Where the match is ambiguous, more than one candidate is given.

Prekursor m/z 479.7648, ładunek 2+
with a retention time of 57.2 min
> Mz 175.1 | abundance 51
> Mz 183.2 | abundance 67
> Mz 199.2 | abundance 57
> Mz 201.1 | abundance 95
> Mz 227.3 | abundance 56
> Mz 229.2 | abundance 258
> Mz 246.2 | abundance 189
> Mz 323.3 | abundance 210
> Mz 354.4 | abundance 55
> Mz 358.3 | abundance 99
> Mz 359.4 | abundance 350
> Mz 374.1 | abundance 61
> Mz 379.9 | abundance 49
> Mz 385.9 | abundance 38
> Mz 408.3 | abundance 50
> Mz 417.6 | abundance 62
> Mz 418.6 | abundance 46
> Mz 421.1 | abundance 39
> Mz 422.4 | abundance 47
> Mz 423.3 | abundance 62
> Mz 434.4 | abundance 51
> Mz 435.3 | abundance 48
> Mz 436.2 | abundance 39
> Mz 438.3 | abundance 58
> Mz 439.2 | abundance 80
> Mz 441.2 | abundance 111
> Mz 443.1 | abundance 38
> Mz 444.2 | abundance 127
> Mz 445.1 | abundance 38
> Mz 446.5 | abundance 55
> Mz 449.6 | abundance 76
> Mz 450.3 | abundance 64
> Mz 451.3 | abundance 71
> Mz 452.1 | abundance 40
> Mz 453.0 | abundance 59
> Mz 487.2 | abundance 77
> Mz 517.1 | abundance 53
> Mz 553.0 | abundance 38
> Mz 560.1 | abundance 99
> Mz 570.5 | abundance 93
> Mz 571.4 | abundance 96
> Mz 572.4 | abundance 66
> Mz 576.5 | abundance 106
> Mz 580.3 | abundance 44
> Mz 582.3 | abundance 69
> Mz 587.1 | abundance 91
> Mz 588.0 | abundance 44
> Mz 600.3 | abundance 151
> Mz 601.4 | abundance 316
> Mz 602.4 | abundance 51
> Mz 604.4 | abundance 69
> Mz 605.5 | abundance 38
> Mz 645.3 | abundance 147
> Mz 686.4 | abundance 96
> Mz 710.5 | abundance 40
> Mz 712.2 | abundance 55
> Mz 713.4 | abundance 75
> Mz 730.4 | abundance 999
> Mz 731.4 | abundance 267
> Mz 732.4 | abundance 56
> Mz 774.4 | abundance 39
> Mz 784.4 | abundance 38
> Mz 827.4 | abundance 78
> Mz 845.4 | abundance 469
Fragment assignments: [(175.1, "y(1)"), (201.1, "a(2)"), (229.2, "b(2)"), (246.2, "y(2)"), (358.3, "b(3)"), (359.4, "y(3)"), (487.2, "b(4)"), (582.3, "b(5)-H2O"), (600.3, "b(5)"), (601.4, "y(5)"), (602.4, "y(5) isotope"), (730.4, "y(6)"), (731.4, "y(6) isotope"), (784.4, "b(7)"), (827.4, "y(7)-H2O"), (845.4, "y(7)")]
Best hit: IDEELIAR - 99%
Modified residues: none
Chemical formula: C41H71N11O15
Monoisotopic mass: 957.5131 Da
Error: +2.0 ppm
Intensity explained: 53%
Organism: Drosophila melanogaster

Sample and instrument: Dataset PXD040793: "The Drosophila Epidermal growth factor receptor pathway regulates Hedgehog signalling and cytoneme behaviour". Taxonomy: Drosophila melanogaster. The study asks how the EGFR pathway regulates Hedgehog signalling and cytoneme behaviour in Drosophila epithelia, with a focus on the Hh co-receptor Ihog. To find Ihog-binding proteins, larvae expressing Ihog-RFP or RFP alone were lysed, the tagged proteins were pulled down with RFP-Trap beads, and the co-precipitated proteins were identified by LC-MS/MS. Recorded for this sample: material: whole larvae; genotype: act-Gal4, Gal80ts > UAS-Ihog-RFP; treatment: RFP-Trap pull-down of Ihog-RFP; time: 18 h transgene expression; extract: RFP-Trap immunoprecipitate. The protease used was trypsin. Mass spectrometer: LTQ Orbitrap Velos. Fragmentation method: CID. MS2 resolution: low (0.5 m/z tolerance).